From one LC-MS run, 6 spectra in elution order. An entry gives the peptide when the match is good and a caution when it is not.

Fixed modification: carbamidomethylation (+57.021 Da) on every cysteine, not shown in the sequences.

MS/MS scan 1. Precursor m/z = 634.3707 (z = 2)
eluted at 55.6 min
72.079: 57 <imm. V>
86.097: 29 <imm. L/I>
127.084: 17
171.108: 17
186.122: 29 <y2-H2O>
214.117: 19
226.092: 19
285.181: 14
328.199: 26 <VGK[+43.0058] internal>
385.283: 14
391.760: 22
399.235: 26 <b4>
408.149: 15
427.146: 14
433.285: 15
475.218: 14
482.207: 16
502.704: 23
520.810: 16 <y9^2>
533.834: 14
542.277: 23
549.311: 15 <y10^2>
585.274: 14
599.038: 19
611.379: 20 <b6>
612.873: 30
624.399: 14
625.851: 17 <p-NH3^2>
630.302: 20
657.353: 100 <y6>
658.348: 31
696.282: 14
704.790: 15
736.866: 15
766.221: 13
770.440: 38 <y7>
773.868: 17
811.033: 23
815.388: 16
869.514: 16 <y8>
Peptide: AVGK[+43.0058]VLPELNGK
Assignment confidence: unlikely
Next best: none close

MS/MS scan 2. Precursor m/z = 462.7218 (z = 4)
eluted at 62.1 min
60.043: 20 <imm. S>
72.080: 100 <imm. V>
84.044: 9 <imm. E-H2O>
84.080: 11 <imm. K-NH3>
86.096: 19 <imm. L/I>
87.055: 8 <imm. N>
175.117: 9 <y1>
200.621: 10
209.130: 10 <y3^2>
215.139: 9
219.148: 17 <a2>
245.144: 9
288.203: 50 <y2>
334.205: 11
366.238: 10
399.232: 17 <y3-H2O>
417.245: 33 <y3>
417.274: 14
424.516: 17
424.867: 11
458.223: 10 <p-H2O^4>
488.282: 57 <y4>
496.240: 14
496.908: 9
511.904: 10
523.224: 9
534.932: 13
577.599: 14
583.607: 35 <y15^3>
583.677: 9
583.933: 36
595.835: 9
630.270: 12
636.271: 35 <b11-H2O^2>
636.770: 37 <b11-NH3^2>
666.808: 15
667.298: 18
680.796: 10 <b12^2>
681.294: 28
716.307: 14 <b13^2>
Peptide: VFDKDQNGFISAAELR with a calcium ion in place of two protons (+37.947 Da) (unlocalised)
Assignment confidence: possible
Next best: none close

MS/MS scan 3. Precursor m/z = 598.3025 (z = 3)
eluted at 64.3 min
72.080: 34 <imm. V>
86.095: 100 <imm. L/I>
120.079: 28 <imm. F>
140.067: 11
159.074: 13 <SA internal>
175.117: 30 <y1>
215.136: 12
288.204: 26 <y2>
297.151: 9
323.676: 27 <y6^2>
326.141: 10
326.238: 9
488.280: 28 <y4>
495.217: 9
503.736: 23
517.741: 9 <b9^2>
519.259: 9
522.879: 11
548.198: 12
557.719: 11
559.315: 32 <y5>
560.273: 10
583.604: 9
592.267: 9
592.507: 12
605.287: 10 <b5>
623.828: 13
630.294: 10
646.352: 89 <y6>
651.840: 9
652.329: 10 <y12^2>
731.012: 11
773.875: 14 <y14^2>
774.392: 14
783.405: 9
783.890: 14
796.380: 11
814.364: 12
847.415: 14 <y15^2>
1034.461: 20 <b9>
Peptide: VFDKDQ[-17.0265]NGFISAAELR
Assignment confidence: possible
Next best: VFDKDQN[-17.0265]GFISAAELR (unlikely)
These differ only in where the modification sits.

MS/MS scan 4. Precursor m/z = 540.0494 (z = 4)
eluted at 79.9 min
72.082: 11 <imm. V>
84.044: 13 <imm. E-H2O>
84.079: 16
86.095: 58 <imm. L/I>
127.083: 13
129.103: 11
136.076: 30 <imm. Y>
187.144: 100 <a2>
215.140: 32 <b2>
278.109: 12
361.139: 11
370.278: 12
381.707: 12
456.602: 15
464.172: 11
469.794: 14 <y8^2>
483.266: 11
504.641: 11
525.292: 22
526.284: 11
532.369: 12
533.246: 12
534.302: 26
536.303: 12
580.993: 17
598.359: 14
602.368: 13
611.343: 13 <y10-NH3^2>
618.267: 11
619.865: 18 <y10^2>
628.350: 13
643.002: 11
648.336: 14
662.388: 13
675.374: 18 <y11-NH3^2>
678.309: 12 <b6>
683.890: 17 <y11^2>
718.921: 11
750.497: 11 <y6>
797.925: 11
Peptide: TLADYNIQK[+43.0058]ESTLHLVLR
Assignment confidence: unlikely
Next best: none close

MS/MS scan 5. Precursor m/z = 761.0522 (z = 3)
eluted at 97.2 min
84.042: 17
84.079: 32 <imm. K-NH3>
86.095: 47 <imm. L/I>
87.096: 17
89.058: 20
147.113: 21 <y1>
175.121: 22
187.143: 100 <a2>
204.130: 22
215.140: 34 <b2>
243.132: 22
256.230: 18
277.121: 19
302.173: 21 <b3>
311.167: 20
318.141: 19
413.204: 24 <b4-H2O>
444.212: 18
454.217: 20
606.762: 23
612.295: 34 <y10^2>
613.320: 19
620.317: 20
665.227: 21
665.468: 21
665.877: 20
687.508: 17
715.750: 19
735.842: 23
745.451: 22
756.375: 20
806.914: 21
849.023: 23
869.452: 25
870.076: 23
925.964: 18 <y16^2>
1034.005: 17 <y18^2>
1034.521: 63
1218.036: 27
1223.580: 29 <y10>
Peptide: TLSELNITSVPTFHFFQN[+0.9840]GK
Assignment confidence: possible
Next best: none close

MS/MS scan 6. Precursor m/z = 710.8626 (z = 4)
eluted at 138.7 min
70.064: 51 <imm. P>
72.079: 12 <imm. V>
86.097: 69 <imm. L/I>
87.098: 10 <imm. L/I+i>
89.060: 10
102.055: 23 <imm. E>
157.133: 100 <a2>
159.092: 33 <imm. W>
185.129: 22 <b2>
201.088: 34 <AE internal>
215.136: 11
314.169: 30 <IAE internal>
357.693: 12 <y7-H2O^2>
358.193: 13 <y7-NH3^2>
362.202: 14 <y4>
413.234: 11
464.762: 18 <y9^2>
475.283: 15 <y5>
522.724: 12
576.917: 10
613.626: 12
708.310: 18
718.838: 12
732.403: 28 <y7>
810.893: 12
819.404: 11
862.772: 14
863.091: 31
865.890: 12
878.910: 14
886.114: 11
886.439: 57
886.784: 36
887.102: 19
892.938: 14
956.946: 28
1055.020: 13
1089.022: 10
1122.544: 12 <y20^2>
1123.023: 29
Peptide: AIAELVSDWTNVVLAYEPVWAIGTGK with a potassium ion in place of a proton (+37.956 Da) (unlocalised)
Assignment confidence: possible
Next best: none close

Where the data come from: The sample was obtained from Morus alba. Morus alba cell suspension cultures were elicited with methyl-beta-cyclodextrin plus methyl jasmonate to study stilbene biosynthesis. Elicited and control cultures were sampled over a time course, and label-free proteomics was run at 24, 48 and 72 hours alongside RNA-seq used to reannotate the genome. Digested with trypsin. Fragmentation was carried out by CID, with 6550 iFunnel Q-TOF LC/MS as the instrument.